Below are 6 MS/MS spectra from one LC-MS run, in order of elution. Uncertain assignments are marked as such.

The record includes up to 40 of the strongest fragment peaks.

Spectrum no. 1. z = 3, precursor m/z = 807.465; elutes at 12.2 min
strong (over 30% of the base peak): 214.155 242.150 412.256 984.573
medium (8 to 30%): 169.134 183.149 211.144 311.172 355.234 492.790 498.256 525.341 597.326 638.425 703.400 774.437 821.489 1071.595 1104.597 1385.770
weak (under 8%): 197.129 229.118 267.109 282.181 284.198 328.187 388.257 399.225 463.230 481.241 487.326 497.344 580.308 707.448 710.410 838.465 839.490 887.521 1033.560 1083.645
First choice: (cam)-AIIGIISNPVNSTVPIASEVLQK
Estimated probability: 75%
Also possible: none in contention
Fragment ions:
y3+	388.257
y4+	487.326
y6+	703.400
y7+	774.437
y8+	887.521
y9+	984.573
y9++	492.790
y10+	1083.645
y13+	1385.770
b2+	242.150
b3+	355.234
b4+	412.256
b5+	525.341
b6+	638.425
b7-H2O+	707.448
b8-H2O+	821.489
a2+	214.155
a5+	497.344
PV-CO internal	169.134
PI-CO internal	183.149
PV internal	197.129
PI internal	211.144
EV internal	229.118
PIA internal	282.181
IIG internal	284.198
NPV internal	311.172
PIASE internal	498.256
PIASEV internal	597.326

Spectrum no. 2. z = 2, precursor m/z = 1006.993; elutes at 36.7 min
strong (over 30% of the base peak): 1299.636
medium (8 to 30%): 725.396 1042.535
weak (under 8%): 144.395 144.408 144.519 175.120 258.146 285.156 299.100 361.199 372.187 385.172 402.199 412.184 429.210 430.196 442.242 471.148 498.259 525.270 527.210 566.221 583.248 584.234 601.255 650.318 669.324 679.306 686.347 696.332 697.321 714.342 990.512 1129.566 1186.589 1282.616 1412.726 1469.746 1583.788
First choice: GDSGLNGIP(ox)GSP(ox)GFP(ox)GLP(ox)GPR
Estimated probability: 70%
Also possible: none in contention
Fragment ions:
y1+	175.120
y4+	442.242
y7+	725.396
y10+	1042.535
y11+	1129.566
y12+	1186.589
y13+	1299.636
y13++	650.318
y14+	1412.726
y15+	1469.746
y16+	1583.788
b5+	430.196
b7+	601.255
b8+	714.342
y13-NH3+	1282.616
b4-H2O+	299.100
b5-H2O+	412.184
b6-NH3+	527.210
b7-H2O+	583.248
b7-NH3+	584.234
b8-H2O+	696.332
b8-NH3+	697.321
a5+	402.199
a8+	686.347
SGL internal	258.146
GLN internal	285.156
SGLN internal	372.187

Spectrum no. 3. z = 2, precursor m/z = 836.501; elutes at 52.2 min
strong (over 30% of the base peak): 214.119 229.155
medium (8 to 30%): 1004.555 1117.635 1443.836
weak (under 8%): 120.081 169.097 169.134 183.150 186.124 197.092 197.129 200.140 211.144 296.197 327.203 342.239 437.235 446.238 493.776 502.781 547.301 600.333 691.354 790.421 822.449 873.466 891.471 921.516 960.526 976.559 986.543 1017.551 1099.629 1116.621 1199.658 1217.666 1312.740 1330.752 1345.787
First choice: VNIPVVGGHSGVTIIPL
Estimated probability: 99%
Also possible: none in contention
Modifications: none | Elemental formula: C77H130N20O21 | Share of listed intensity explained: 73% | Cleavages seen: 8 of 16
Fragment ions:
y2+	229.155
y3+	342.239
y14+	1345.787
b2+	214.119
b3+	327.203
b10+	960.526
b11+	1017.551
b12+	1116.621
b13+	1217.666
b14+	1330.752
b15+	1443.836
y2-H2O+	211.144
b2-NH3+	197.092
b13-H2O+	1199.658
b13-H2O++	600.333
b14-H2O+	1312.740
a2+	186.124
PV-CO internal	169.134
PV internal	197.129
PVV internal	296.197
PVVGGH internal	547.301

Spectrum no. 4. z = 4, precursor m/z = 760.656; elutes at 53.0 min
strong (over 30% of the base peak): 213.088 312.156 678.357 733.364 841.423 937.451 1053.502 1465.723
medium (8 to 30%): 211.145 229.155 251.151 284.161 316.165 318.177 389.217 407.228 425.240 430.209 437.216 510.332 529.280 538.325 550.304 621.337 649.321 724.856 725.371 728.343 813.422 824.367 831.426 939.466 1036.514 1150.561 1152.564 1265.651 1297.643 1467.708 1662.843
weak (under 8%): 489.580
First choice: HIADLAGYPDVLLPVPAFNVIN(-nh3)GGSHAGNK
Estimated probability: 65%
Also possible: none in contention
Fragment ions:
y3+	318.177
y4+	389.217
y9+	824.367
y10+	937.451
y11+	1036.514
y12+	1150.561
y13+	1297.643
y13++	649.321
y15+	1465.723
y15++	733.364
y17++	831.426
b2+	251.151
b4+	437.216
b5+	550.304
b6+	621.337
b7+	678.357
b8+	841.423
b10+	1053.502
b11+	1152.564
b12+	1265.651
y15-NH3++	724.856
a8+	813.422
LP internal	211.145
PD internal	213.088
PDV internal	312.156
PAF internal	316.165
PDVL internal	425.240
PAFN internal	430.209
PAFNV internal	529.280
PDVLL internal	538.325

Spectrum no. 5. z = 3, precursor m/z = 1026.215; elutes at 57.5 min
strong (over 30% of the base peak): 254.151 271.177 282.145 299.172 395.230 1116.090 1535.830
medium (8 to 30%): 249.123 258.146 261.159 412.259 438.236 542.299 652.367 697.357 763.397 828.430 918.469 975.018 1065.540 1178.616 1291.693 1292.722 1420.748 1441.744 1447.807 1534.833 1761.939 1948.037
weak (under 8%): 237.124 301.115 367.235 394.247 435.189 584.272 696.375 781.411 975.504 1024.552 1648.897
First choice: (cam)-QLLFTADPSVGENISGVILFHETLYQK
Estimated probability: 30%
Also possible: none in contention
Fragment ions:
y3+	438.236
y5+	652.367
y6+	781.411
y7+	918.469
y8+	1065.540
y9+	1178.616
y10+	1291.693
y12+	1447.807
y13+	1534.833
y15+	1761.939
y17+	1948.037
y20++	1116.090
b2+	299.172
b3+	412.259
y2-NH3+	258.146
y6-H2O+	763.397
b2-NH3+	282.145
b3-H2O+	394.247
b3-NH3+	395.230
b4-NH3+	542.299
b7-H2O+	828.430
a2+	271.177
FT internal	249.123
LF internal	261.159
GEN internal	301.115
FTAD internal	435.189
PSVGEN internal	584.272
y13+ isotope	1535.830

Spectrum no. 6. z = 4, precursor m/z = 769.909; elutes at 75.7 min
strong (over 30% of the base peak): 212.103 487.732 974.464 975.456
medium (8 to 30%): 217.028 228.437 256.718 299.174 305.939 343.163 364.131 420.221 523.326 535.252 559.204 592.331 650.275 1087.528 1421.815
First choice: ILTVYSDLDTVLNVVNEVIPNIDDASSR with an M+2 precursor
Estimated probability: 50%
Also possible: none in contention
Fragment ions:
y4+	420.221
y5+	535.252
y6+	650.275
y9+	974.464
y9++	487.732
y10+	1087.528
PN internal	212.103
VNE internal	343.163

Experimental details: Digestion of the proteins employed trypsin. Note that the instrument was Q Exactive HF.